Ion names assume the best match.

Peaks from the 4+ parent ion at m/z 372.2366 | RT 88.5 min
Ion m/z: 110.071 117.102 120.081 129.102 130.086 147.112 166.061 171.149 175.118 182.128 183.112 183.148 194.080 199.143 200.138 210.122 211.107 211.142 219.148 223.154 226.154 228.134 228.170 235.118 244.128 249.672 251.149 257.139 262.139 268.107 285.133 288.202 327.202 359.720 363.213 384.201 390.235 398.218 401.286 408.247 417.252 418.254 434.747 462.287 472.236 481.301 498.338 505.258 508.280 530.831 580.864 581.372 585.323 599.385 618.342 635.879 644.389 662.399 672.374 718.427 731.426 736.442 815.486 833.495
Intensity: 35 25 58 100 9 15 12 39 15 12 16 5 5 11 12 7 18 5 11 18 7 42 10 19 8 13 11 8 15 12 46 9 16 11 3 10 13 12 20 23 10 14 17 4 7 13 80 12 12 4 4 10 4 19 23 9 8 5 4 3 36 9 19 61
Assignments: 175.118 = y1 +R, 288.202 = y2 +I, 401.286 = y3 +L, 498.338 = y4 +P, 249.672 = y4^2, 599.385 = y5 +T, 736.442 = y6 +H, 833.495 = y7 +P, 417.252 = y7^2, 481.301 = y8^2 +K, 530.831 = y9^2 +V, 644.389 = y11^2 +QV, 199.143 = b2 +VV, 327.202 = b3 +Q, 581.372 = y5-H2O, 718.427 = y6-H2O, 359.720 = y6-H2O^2, 815.486 = y7-H2O, 408.247 = y7-H2O^2, 635.879 = y11-NH3^2, 171.149 = a2, 363.213 = int(KPH), 110.071 = imm H
ID: VVQVVKPHTPLIR, 99%
Elemental formula: C69H120N20O16; Monoisotopic mass: 1484.9191 Da; Share of listed intensity explained: 39%; Precursor neutral mass: 1484.917 Da; Order not shown by the fragments: none

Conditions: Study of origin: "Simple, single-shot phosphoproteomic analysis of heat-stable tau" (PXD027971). The study covers Macaca mulatta and Rattus norvegicus. Protein cleavage by trypsin. Note that the instrument was Q Exactive.